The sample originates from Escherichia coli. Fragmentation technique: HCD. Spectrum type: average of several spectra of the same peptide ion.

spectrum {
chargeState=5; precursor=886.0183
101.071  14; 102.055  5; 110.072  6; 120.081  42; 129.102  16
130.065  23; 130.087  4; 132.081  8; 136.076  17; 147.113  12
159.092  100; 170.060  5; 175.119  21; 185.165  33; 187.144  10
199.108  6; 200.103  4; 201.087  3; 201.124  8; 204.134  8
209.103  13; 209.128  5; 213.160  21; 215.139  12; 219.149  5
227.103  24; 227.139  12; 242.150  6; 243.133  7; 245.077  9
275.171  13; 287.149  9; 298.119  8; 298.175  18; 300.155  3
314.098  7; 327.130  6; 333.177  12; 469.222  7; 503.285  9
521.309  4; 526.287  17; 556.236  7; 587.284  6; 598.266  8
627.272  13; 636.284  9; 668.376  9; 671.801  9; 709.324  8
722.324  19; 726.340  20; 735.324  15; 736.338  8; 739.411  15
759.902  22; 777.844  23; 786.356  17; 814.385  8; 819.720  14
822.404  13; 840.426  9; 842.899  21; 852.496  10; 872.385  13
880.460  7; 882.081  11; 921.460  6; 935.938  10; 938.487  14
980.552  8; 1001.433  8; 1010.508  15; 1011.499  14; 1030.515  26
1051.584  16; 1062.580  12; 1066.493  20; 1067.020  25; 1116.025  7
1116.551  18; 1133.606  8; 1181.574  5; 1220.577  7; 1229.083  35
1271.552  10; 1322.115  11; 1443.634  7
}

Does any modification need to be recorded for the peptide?
No modifications to list.

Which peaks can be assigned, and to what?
{"175.12": "y1 +R", "469.22": "y3 +MY", "598.27": "y4 +E", "735.32": "y5 +H", "872.39": "y6 +H", "1001.43": "y7 +E", "1271.55": "y10 +GNV", "636.28": "y10²⁺", "671.80": "y11²⁺ +A", "1443.63": "y12 +T", "722.32": "y12²⁺", "786.36": "y13²⁺ +Q", "842.90": "y14²⁺ +L", "935.94": "y15²⁺ +W", "1066.49": "y17²⁺ +FN", "1116.03": "y18²⁺ +V", "1229.08": "y20²⁺ +PE", "819.72": "y20³⁺", "1322.12": "y21²⁺ +W", "213.16": "b2 +VL", "938.49": "b9", "1051.58": "b10 +I", "627.27": "y10-H2O²⁺", "777.84": "y13-NH3²⁺", "822.40": "b8-NH3", "921.46": "b9-NH3", "185.17": "a2", "199.11": "internal-PE-CO", "200.10": "internal-QA", "227.10": "internal-PE", "242.15": "internal-LQ", "245.08": "internal-DE", "327.13": "internal-PDN", "556.24": "internal-PDNTQ", "587.28": "internal-PEVFN", "101.07": "imm. Q", "102.06": "imm. E", "110.07": "imm. H", "120.08": "imm. F", "136.08": "imm. Y", "159.09": "imm. W", "736.34": "y5+i"}

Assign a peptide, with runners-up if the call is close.
VLPDNTQAVIDESSWQWPEVFNWLQTAGNVEHHEMYR (prob. 0.99)